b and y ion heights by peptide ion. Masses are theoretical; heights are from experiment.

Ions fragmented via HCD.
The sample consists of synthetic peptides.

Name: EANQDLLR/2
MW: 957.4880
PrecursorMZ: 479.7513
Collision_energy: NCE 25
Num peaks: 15
175.12 737 y1+
201.09 179 b2+
288.20 703 y2+
315.13 45 b3+
322.69 96 y5++
379.71 338 y6++
401.29 471 y3+
415.23 69 y7++
443.19 11 b4+
516.31 999 y4+
558.22 10 b5+
644.37 480 y5+
671.30 13 b6+
758.42 628 y6+
829.45 69 y7+

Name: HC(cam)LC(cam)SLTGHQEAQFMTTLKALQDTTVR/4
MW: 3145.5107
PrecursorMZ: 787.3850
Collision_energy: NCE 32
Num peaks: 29
175.12 337 y1+
274.19 65 y2+
298.10 447 b2+
411.18 93 b3+
476.28 262 y4+
516.30 325 y9++
533.73 130 b9++
572.84 100 y10++
591.31 289 y5+
597.76 189 b10++
662.28 270 b11++
694.36 77 y18+++
697.80 199 b12++
719.37 548 y6+
739.41 91 y13++
761.83 472 b13++
772.36 305 b20+++
792.74 96 y21+++
832.45 441 y7+
835.36 368 b14++
903.49 999 y8+
912.49 142 y16++
929.40 200 b8+
950.48 270 y25+++
977.01 206 y17++
1003.82 179 y26+++
1031.58 368 y9+
1041.04 190 y18++
1058.47 169 b18++

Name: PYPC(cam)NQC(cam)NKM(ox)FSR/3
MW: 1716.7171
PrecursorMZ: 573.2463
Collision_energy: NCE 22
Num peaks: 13
175.12 2 y1+
261.12 166 b2+
409.22 2 y3+
479.72 3 y7++
518.21 2 b4+
543.74 2 y8++
556.25 6 y4+
600.77 7 y9++
680.78 14 y10++
729.31 999 y11++
798.39 2 y6+
810.84 43 y12++
958.42 2 y7+

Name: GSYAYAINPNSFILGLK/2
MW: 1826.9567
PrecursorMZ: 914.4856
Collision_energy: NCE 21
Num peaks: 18
147.11 125 y1+
260.20 29 y2+
308.12 105 b3+
317.22 178 y3+
379.16 316 b4+
430.30 86 y4+
542.22 185 b5+
543.39 75 y5+
613.26 416 b6+
725.41 131 y13++
726.35 484 b7+
760.93 62 y14++
988.58 981 y9+
1102.63 999 y10+
1215.71 367 y11+
1286.75 358 y12+
1398.67 45 b13+
1449.81 116 y13+

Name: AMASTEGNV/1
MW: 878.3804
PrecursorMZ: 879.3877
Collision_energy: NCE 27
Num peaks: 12
203.08 724 b2+
274.12 765 b3+
289.15 422 y3+
361.15 460 b4+
418.19 432 y4+
462.20 471 b5+
519.24 579 y5+
591.24 999 b6+
606.27 519 y6+
648.27 452 b7+
677.31 505 y7+
762.31 434 b8+